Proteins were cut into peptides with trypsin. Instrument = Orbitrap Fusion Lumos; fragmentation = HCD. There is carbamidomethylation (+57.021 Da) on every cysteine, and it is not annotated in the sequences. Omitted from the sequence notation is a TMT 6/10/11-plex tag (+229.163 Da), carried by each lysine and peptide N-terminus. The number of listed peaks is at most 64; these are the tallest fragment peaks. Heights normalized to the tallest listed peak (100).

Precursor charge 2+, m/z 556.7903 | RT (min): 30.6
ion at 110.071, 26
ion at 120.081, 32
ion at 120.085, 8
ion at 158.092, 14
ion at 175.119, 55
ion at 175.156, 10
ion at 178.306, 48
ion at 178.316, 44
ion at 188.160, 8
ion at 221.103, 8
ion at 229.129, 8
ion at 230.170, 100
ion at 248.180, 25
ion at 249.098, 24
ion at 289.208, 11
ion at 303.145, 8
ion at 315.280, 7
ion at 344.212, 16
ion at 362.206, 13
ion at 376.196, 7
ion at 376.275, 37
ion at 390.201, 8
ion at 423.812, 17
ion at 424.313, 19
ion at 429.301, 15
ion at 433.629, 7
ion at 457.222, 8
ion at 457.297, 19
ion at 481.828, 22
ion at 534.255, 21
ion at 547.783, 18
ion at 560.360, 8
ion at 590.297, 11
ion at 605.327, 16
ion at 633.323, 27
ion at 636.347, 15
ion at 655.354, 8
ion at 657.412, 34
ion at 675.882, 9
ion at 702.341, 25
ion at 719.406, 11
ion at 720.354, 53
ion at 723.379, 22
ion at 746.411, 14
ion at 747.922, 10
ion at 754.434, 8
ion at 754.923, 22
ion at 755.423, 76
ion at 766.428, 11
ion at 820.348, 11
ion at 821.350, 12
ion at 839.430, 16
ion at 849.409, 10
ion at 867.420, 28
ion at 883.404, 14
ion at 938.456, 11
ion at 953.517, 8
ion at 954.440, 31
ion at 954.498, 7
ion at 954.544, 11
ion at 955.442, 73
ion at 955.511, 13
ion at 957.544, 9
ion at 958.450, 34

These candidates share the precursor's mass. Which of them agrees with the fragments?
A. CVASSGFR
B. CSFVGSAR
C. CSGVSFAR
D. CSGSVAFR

Option C, CSGVSFAR.

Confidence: 99%
Peaks accounted for: F immonium (120.081) | y1-NH3 (158.092) | y1 (175.119) | y2-NH3 (229.129) | intact tag (230.170) | a1 (362.206) | y3-NH3 (376.196) | b1 (390.201) | b3 (534.255) | precursor-H2O(2+) (547.783) | a4 (605.327) | b4 (633.323) | y6 (636.347) | b5-H2O (702.341) | b5 (720.354) | y7 (723.379) | a6 (839.430) | b6-H2O (849.409) | b6 (867.420) | b7 (938.456)